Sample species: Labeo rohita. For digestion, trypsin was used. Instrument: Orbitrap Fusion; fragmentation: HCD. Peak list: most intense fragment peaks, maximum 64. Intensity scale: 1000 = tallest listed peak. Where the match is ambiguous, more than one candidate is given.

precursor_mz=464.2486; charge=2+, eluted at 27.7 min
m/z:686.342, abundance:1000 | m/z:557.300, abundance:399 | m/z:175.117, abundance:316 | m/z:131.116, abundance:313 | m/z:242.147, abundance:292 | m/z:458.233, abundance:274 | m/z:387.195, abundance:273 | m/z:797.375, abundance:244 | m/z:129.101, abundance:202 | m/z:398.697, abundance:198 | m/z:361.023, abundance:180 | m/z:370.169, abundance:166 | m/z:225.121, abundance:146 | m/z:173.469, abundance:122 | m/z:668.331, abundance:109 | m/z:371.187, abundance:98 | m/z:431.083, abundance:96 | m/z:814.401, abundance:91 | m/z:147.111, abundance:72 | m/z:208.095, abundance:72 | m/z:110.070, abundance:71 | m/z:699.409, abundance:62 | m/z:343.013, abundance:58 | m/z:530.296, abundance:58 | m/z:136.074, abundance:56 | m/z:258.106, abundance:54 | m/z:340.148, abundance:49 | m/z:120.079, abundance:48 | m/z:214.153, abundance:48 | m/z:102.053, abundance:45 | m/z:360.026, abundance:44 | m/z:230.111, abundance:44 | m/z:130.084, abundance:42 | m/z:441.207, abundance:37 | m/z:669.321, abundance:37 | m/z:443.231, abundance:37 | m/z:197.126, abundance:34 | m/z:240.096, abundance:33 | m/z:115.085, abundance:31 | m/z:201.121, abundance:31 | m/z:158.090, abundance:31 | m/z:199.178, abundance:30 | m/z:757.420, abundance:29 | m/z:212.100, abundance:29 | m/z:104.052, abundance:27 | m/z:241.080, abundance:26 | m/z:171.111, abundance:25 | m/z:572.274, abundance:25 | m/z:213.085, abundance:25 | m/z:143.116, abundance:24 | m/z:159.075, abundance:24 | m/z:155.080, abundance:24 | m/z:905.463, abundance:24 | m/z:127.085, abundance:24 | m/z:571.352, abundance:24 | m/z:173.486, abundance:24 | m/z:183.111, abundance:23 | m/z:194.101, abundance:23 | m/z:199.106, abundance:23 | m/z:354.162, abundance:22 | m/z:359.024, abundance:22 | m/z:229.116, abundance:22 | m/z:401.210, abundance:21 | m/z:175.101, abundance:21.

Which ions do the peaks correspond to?
102.05 → immonium E
143.12 → internal VA-CO
158.09 → y1-NH3
171.11 → internal VA
175.12 → y1
201.12 → internal EV-CO
213.09 → internal PD
214.15 → a2
225.12 → b2-NH3
229.12 → internal EV
230.11 → internal QE-CO
240.10 → internal QE-H2O
242.15 → b2
258.11 → internal QE
354.16 → b3-NH3
370.17 → y3-NH3
371.19 → b3
387.20 → y3
398.70 → y7-H2O^2
441.21 → y4-NH3
458.23 → y4
557.30 → y5
668.33 → y6-H2O
669.32 → y6-NH3
686.34 → y6
797.38 → y7-NH3
814.40 → y7

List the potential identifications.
{"LQEVAPDR": "99%"}